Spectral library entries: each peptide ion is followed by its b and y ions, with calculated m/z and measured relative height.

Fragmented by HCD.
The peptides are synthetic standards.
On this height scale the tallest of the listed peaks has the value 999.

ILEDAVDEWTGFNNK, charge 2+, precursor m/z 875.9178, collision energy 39
147.113	230	y1
227.175	999	b2
261.156	689	y2
356.218	100	b3
375.199	859	y3
471.245	120	b4
522.267	330	y4
542.282	30	b5
579.289	909	y5
680.336	709	y6
866.416	300	y7
995.458	100	y8
1110.485	180	y9
1209.553	70	y10
1395.618	20	y12

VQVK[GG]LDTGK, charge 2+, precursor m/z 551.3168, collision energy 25
147.113	20	y1
204.134	50	y2
228.134	619	b2
305.182	150	y3
327.203	120	b3
388.219	10	y6²⁺
420.209	90	y4
437.753	160	y7²⁺
501.783	150	y8²⁺
533.293	160	y5
569.341	50	b4
682.425	40	b5
775.431	410	y6
797.452	90	b6
874.499	999	y7
898.499	20	b7
955.521	20	b8
1002.558	40	y8

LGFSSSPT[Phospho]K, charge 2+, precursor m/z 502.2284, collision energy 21
147.113	90	y1
171.113	519	b2
318.181	340	b3
405.213	160	b4
417.176	529	y7²⁺
425.180	110	y3
492.245	60	b5
512.212	200	y4
579.277	40	b6
599.244	470	y5
676.330	40	b7
686.276	999	y6
833.344	629	y7
890.366	929	y8

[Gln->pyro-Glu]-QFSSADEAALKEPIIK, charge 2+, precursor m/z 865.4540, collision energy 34
147.113	759	y1
259.108	230	b2
260.197	559	y2
346.140	280	b3
433.172	130	b4
470.334	999	y4
504.209	150	b5
556.340	120	y10²⁺
599.376	280	y5
613.853	100	y11²⁺
619.236	180	b6
727.471	250	y6
748.278	190	b7
819.316	310	b8
840.555	300	y7
890.353	210	b9
911.592	310	y8
982.630	350	y9
1111.672	160	y10
1226.699	280	y11
1260.574	310	b12

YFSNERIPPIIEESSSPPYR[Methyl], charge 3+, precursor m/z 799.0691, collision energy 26
273.655	100	y4²⁺
311.139	90	b2
449.251	50	y3
504.251	140	b8²⁺
546.303	999	y4
552.777	240	b9²⁺
609.319	280	b10²⁺
633.336	420	y5
665.861	340	b11²⁺
720.367	470	y6
730.383	350	b12²⁺
743.383	330	y13²⁺
794.904	340	b13²⁺
797.358	80	b6
807.400	490	y7
838.420	210	b14²⁺
910.442	480	b7
925.452	90	b16²⁺
936.442	320	y8
1007.495	50	b8
1043.034	230	y18²⁺
1065.485	260	y9
1178.569	110	y10
1217.631	460	b10
1330.715	200	b11

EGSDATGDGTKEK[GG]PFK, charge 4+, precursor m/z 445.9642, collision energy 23
147.113	20	y1
187.071	10	b2
274.103	30	b3
350.198	10	y8³⁺
388.540	40	y9³⁺
389.130	40	b4
391.234	40	y3
407.547	70	y10³⁺
441.230	160	y11³⁺
445.758	50	y6²⁺
460.167	130	b5
464.909	20	y12³⁺
496.282	30	y7²⁺
524.793	320	y8²⁺
582.306	300	y9²⁺
610.817	999	y10²⁺
633.372	10	y4
661.341	120	y11²⁺
696.859	10	y12²⁺
762.414	10	y5

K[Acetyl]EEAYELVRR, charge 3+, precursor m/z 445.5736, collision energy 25
175.119	40	y1
272.190	40	y4²⁺
300.155	120	b2
418.243	60	y6²⁺
429.198	40	b3
430.288	10	y3
453.761	180	y7²⁺
518.283	999	y8²⁺
582.804	669	y9²⁺

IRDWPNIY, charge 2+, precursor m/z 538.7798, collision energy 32
182.081	270	y1
270.192	20	b2
286.153	30	b4²⁺
295.165	60	y2
334.679	50	b5²⁺
385.219	130	b3
391.701	70	b6²⁺
448.243	50	b7²⁺
506.261	20	y4
571.299	340	b4
782.394	999	b6
895.478	140	b7

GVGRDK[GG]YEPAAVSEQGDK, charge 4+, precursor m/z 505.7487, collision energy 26
147.113	20	y1
157.097	20	b2
319.161	80	y3
332.151	80	y6²⁺
381.685	40	y7²⁺
445.728	10	b7²⁺
447.220	120	y4
482.244	20	b13³⁺
501.249	80	y10²⁺
510.249	60	b8²⁺
558.775	30	b9²⁺
576.262	120	y5
594.294	250	b10²⁺
621.966	10	y16³⁺
629.812	999	b11²⁺
663.294	699	y6
679.347	160	b12²⁺
722.863	40	b13²⁺
762.363	90	y7
787.384	10	b14²⁺
833.400	50	y8
890.448	10	b7
904.437	10	y9
1001.490	10	y10
1019.490	60	b8

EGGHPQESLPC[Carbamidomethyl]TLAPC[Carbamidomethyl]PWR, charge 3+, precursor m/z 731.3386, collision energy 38
175.119	170	y1
358.171	150	y5²⁺
381.152	190	b4
411.672	10	b8²⁺
458.251	270	y3
468.215	10	b9²⁺
478.204	20	b5
606.263	70	b6
618.282	110	y4
715.334	999	y5
735.306	90	b7
786.372	400	y6
822.338	180	b8
899.456	210	y7
935.422	360	b9
1000.503	170	y8
1160.534	70	y9
1257.587	70	y10

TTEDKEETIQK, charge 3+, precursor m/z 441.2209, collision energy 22
147.113	60	y1
203.103	240	b2
275.171	40	y2
388.255	10	y3
438.245	70	y7²⁺
489.303	80	y4
495.759	170	y8²⁺
560.280	999	y9²⁺
588.275	10	b10²⁺
610.804	699	y10²⁺
618.346	40	y5
747.388	50	y6

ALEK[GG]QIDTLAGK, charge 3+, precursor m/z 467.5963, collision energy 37
147.113	280	y1
185.128	420	b2
204.134	839	y2
275.171	999	y3
314.171	90	b3
388.255	290	y4
489.303	400	y5
556.309	60	b4
604.330	639	y6
684.367	110	b5
717.414	240	y7
845.473	160	y8

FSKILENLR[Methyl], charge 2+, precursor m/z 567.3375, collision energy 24
189.135	110	y1
235.108	100	b2
302.219	50	y2
363.203	270	b3
416.262	160	y3
450.287	869	y7²⁺
476.287	529	b4
493.803	360	y8²⁺
545.304	430	y4
589.371	150	b5
658.388	999	y5
718.413	90	b6
771.472	819	y6
899.567	110	y7